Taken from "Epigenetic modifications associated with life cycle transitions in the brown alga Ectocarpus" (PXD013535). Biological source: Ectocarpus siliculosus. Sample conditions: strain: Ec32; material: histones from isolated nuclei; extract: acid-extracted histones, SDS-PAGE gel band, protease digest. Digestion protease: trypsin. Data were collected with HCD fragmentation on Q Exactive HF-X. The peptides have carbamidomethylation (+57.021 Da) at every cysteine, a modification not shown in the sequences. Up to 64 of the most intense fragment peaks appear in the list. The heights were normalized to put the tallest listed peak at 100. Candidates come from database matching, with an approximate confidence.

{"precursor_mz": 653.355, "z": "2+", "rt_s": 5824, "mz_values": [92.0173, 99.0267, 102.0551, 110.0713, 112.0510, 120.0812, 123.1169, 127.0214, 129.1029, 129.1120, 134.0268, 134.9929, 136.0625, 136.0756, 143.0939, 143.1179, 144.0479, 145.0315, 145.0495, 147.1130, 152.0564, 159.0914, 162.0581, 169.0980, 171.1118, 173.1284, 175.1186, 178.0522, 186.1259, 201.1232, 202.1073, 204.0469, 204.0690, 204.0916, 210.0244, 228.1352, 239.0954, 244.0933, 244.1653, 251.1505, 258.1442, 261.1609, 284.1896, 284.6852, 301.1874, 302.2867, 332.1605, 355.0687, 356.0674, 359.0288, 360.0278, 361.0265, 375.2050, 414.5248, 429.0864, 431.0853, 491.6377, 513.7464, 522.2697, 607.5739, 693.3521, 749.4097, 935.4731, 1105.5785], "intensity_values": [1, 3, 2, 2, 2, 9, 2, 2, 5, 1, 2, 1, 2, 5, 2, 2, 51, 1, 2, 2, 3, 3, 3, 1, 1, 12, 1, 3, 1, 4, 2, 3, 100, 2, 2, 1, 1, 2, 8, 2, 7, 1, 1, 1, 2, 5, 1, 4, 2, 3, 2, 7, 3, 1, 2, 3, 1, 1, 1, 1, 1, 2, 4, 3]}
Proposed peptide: SLGLWNLFMPK - 0.99
Theoretical neutral mass: 1304.6951 Da
Bond coverage: 8 of 10
Protein match: Acyl-CoA dehydrogenase (Esi_0223_0017, D7FRX3)
Measured neutral mass: 1304.695 Da
Residues whose order the peaks leave open: S1-L2, N6-L7
Fragment annotation:
  173.1284 a2
  120.0812 imm(F)
  244.1653 y2
  258.1442 b3
  129.1029 y1-H2O
  201.1232 b2
  935.4731 y7
  1105.5785 y9
  375.2050 y3
  159.0914 imm(W)
  147.1130 y1
  749.4097 y6
  522.2697 y4